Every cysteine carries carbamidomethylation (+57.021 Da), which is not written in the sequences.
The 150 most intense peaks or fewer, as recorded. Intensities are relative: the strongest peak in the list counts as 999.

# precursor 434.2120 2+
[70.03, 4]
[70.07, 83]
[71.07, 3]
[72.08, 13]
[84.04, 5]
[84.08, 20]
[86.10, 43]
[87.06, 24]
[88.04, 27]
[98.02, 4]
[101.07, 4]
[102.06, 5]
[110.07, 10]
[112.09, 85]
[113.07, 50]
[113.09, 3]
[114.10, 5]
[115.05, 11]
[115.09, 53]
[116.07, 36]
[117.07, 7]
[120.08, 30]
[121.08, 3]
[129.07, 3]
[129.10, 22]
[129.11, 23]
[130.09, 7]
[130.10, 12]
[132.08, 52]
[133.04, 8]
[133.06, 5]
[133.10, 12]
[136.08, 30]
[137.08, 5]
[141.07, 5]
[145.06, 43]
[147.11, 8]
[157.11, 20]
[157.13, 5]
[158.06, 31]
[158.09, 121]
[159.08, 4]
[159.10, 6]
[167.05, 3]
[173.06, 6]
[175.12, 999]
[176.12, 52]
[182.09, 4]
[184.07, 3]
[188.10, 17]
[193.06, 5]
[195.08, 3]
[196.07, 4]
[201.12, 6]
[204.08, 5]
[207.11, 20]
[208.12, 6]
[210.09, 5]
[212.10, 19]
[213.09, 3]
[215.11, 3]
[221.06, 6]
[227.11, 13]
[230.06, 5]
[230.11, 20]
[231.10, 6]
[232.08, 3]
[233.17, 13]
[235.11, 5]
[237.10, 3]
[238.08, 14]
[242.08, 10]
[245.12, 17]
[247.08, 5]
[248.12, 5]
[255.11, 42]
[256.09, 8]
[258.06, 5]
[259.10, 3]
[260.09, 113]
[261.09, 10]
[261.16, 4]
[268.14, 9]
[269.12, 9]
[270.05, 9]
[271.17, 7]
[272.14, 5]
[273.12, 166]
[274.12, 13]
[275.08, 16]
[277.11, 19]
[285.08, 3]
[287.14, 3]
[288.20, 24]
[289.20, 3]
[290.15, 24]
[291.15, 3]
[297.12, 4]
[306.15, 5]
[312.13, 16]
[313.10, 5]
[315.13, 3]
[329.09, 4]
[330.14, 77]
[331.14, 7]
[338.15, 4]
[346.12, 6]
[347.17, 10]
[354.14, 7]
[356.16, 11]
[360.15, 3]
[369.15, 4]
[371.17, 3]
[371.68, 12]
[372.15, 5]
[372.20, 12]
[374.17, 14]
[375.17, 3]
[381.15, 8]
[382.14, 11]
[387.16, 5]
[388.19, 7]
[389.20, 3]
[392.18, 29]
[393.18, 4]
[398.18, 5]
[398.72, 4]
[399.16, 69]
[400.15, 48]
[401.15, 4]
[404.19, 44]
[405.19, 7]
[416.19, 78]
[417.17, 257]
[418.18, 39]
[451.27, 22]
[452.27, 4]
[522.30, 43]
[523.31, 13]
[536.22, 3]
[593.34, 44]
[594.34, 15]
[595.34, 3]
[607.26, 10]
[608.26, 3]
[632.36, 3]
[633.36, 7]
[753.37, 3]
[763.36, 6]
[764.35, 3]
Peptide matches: {"NCAAYLR": "99%"}
Elemental formula: C36H58N12O11S; Monoisotopic mass: 866.4069 Da; Precursor mass error: +3.0 ppm; Explained intensity: 45%; Bond coverage: 6 of 6; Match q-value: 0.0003; Organism: Mus musculus; Precursor neutral mass: 866.409 Da; Residues the ladder does not order: none
Annotation: 86.10 -> L/I immonium; 87.06 -> a1; 112.09 -> R-NH3 immonium; 113.09 -> R-NH3 immonium+i; 129.11 -> R immonium; 133.04 -> C(cam) immonium; 136.08 -> Y immonium; 137.08 -> Y immonium+i; 157.11 -> y1-H2O; 158.09 -> y1-NH3; 159.10 -> y1-NH3+i; 175.12 -> y1; 176.12 -> y1+i; 204.08 -> internal CA-CO; 207.11 -> internal AY-CO; 208.12 -> internal AY-CO+i; 232.08 -> internal CA; 235.11 -> internal AY; 247.08 -> a2; 258.06 -> b2-NH3; 271.17 -> y2-NH3; 275.08 -> b2; 288.20 -> y2; 289.20 -> y2+i; 306.15 -> internal AAY; 329.09 -> b3-NH3; 346.12 -> b3; 451.27 -> y3; 452.27 -> y3+i; 522.30 -> y4; 523.31 -> y4+i; 593.34 -> y5; 594.34 -> y5+i; 595.34 -> y5+2i; 753.37 -> y6

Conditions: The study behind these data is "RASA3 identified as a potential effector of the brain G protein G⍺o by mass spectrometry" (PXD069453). The sample was prepared from Mus musculus. Recorded for this sample: material: whole brain lysate immunoprecipitate; treatment: anti-Gαo IP, GDP; dose: 100 µM nucleotide; extract: gel plug in-gel tryptic digest. The peptides come from proteins digested with trypsin. The mass spectrometer used for acquisition was Q Exactive Plus.